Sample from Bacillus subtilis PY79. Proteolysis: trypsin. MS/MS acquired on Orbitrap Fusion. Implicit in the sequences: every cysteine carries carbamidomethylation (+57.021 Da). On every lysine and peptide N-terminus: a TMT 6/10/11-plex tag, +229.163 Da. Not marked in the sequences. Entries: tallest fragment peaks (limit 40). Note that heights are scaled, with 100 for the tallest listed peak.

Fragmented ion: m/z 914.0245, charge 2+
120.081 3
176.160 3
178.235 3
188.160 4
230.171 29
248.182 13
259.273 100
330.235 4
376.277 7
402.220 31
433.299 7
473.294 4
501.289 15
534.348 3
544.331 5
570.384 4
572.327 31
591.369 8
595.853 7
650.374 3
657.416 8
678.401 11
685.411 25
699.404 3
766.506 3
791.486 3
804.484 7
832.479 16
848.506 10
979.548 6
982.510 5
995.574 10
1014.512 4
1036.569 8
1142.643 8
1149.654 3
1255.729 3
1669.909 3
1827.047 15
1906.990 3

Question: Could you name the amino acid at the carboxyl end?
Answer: Lysine (K)

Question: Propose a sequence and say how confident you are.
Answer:
  GDVALFFGLSGTGK	99%

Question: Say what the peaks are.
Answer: y1+ (376.277), y2+ (433.299), y3+ (534.348), y4+ (591.369), y5+ (678.401), y6+ (791.486), y7+ (848.506), y8+ (995.574), y9+ (1142.643), y10+ (1255.729), b2+ (402.220), b3+ (501.289), b4+ (572.327), b5+ (685.411), b6+ (832.479), b7+ (979.548), b8+ (1036.569), b9+ (1149.654), a3+ (473.294), a4+ (544.331), a5+ (657.416), a6+ (804.484), precursor+ (1827.047), immonium F (120.081), cleaved tag (230.171)

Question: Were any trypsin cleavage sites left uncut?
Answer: No missed sites.

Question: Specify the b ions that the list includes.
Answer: b2, b3, b4, b5, b6, b7, b8 and b9.

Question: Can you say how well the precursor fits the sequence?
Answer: Referenced to the computed m/z of 914.0245, the error is 0.0 ppm.